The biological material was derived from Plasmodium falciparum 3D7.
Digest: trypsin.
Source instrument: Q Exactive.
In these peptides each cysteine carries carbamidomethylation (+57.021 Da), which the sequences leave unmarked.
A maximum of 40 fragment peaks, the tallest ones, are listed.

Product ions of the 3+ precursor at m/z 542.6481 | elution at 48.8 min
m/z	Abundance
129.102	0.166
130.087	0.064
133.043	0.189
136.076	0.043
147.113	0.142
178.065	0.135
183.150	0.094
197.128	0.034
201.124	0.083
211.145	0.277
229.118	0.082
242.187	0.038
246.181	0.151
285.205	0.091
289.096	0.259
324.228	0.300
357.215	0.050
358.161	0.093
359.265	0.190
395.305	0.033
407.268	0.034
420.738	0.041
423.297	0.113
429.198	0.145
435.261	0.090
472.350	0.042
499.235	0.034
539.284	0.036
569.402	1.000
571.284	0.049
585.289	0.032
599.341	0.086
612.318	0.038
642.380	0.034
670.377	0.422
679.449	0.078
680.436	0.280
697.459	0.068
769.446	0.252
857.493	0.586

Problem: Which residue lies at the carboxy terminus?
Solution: The residue is lysine (K).

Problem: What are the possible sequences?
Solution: LKDLEAVCQPIIVK
Confidence in the match: confident
Next best: none close

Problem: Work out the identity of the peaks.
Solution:
m/z 147.113: y1
m/z 246.181: y2
m/z 359.265: y3
m/z 472.350: y4
m/z 569.402: y5
m/z 285.205: y5 2+
m/z 697.459: y6
m/z 857.493: y7
m/z 242.187: b2
m/z 357.215: b3
m/z 599.341: b5
m/z 670.377: b6
m/z 769.446: b7
m/z 129.102: y1-H2O
m/z 130.087: y1-NH3
m/z 680.436: y6-NH3
m/z 420.738: y7-NH3 2+
m/z 642.380: a6
m/z 183.150: int PI-CO
m/z 201.124: int DL-CO
m/z 211.145: int PI
m/z 229.118: int DL
m/z 289.096: int CQ
m/z 324.228: int PII
m/z 358.161: int DLE
m/z 423.297: int PIIV
m/z 429.198: int DLEA
m/z 499.235: int CQPI
m/z 133.043: immonium C(cam)

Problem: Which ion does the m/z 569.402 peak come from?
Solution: The peak at m/z 569.402 is assigned to y5, which represents the last 5 residues (PIIVK), charge 1+.